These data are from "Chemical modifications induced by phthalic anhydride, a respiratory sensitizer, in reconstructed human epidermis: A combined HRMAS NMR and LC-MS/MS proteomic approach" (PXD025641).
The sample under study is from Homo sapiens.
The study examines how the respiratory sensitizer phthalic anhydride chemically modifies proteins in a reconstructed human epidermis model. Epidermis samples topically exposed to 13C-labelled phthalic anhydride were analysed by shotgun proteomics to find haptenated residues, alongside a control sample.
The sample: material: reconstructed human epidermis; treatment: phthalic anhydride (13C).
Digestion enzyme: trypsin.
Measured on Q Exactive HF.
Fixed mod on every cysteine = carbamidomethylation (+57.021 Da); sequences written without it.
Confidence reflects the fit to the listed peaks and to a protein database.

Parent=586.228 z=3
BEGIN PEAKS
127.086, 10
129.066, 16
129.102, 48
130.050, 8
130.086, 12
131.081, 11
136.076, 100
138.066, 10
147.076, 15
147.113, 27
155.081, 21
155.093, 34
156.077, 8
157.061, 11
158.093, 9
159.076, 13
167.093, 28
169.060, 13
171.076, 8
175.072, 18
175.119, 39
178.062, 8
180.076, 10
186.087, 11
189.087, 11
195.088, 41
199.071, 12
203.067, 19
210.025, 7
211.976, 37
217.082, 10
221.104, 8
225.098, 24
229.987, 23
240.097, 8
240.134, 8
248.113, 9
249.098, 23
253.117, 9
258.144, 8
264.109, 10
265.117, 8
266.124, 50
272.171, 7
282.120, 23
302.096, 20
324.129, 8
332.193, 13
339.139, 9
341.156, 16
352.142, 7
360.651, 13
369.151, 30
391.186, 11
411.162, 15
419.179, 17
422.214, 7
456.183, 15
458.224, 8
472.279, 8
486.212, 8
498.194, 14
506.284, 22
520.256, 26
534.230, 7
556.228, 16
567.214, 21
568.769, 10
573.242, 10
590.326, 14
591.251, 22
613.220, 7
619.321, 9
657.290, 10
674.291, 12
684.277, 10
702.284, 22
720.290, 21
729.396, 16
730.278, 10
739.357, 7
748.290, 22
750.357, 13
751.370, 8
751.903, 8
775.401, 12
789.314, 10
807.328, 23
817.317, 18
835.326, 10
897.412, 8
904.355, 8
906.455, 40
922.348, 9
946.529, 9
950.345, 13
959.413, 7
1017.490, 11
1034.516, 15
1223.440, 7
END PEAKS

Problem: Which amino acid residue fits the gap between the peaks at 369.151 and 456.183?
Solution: The peaks are 87.032 apart, matching serine (S) with residue mass 87.032.

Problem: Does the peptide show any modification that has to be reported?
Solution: No modifications to list.

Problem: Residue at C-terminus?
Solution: The residue is serine (S).

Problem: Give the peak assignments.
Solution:
immonium Y 136.08
b4+ 369.15
int. SGH 282.12
y8+ 807.33
b7+ 748.29
y6+ 591.25
y7-H2O+ 702.28
y7+ 720.29
b6-H2O+ 567.21
b2+ 175.07
b8-H2O+ 817.32
a4+ 341.16
b5+ 456.18
int. GHSE 411.16
a2+ 147.08
y7++ 360.65
b9+ 950.35
b2-H2O+ 157.06
b7-H2O+ 730.28
y6-H2O+ 573.24
b8+ 835.33
int. SGH-H2O 264.11
y8-H2O+ 789.31
y2+ 253.12
y9+ 922.35
int. GHSG 339.14
int. EGH 324.13
y5+ 534.23
b12+ 1223.44

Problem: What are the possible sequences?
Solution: SSGHSEYSDSEGHSGFS
Assignment confidence: near certain

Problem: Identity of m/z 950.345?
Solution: m/z 950.345, ion b9+, the first 9 residues (SSGHSEYSD), charge 1+.

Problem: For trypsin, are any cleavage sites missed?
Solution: It has none.

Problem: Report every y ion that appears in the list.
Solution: y2, y5, y6, y7, y8 and y9.